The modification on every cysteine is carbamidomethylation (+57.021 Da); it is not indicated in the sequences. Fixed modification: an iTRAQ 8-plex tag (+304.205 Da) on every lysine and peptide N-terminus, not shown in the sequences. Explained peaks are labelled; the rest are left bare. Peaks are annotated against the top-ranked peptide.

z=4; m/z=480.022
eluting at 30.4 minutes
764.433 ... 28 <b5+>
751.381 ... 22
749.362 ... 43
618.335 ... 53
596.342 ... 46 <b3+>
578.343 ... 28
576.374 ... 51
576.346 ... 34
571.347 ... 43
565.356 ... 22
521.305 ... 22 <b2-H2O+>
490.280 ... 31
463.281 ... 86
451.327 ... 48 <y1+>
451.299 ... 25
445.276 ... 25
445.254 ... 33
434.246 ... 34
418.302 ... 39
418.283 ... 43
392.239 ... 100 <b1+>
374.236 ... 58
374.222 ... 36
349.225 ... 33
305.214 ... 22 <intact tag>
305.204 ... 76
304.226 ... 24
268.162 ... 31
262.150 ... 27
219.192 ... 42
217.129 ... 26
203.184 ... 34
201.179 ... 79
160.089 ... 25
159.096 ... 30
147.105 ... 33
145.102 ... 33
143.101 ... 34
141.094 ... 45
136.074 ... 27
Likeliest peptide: SFGPAVIFNNDK
Assignment confidence: 90%
Chemical formula: C74[13C]14H137N21[15N]2O24; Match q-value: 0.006

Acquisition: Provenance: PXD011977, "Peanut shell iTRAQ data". Sample from Arachis hypogaea. The sample: run type: fraction series; material: shell; extract: high-pH reversed-phase peptide fraction; itraq channels: mixed treatment conditions. The peptides result from digestion with trypsin. Data were collected on TripleTOF 5600.